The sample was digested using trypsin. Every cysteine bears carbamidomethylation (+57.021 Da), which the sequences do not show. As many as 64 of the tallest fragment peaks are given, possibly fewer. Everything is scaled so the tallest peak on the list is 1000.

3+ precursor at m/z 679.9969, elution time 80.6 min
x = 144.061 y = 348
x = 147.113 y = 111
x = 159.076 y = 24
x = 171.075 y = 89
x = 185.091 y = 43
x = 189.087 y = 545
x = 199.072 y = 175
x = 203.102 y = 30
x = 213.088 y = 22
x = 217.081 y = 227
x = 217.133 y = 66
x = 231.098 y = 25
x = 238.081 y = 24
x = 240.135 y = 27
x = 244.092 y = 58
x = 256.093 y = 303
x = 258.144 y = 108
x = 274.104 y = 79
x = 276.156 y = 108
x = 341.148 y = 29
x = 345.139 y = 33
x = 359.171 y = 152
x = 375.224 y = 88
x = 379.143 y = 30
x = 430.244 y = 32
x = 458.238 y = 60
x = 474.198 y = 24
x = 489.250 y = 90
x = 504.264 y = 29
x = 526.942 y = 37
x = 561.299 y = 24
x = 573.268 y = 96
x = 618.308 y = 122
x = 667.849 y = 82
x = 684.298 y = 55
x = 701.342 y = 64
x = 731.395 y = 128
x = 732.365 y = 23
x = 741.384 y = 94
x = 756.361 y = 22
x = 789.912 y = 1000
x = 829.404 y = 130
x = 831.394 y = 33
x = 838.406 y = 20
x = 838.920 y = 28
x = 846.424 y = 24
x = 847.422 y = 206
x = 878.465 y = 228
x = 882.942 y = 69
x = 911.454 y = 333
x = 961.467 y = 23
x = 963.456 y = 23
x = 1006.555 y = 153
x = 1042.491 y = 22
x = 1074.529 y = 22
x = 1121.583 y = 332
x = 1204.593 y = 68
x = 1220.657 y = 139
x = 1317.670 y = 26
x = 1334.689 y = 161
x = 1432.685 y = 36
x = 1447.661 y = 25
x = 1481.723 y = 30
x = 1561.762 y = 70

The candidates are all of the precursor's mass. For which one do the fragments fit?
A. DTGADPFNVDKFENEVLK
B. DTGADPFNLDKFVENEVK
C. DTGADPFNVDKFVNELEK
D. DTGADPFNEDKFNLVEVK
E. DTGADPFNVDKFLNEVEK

Select E (DTGADPFNVDKFLNEVEK).

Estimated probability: 99%
Assignments: y(13) 2+ 789.912; a(2) 189.087; y(16) 2+ 911.454; y(9) 1121.583; b(3)-H2O 256.093; y(7) 878.465; b(2) 217.081; y(14) 2+ 847.422; b(2)-H2O 199.072; y(11) 1334.689; y(8) 1006.555; int(PFN) 359.171; y(10) 1220.657; y(6) 731.395; y(5) 618.308; y(1) 147.113; y(2)-H2O 258.144; y(2) 276.156; int(PFNVD) 573.268; y(12) 2+ 741.384; y(3) 375.224; y(11) 2+ 667.849; b(3) 274.104; y(15) 2+ 882.942; int(PFNV) 458.238; int(NE) 244.092; int(DP-CO) 185.091; b(4) 345.139; int(GADP) 341.148; y(4) 504.264; y(14)-NH3 2+ 838.920; y(11)-NH3 1317.670; int(DPFN) 474.198; int(TG) 159.076; y(9) 2+ 561.299; int(DP) 213.088; y(14)-H2O 2+ 838.406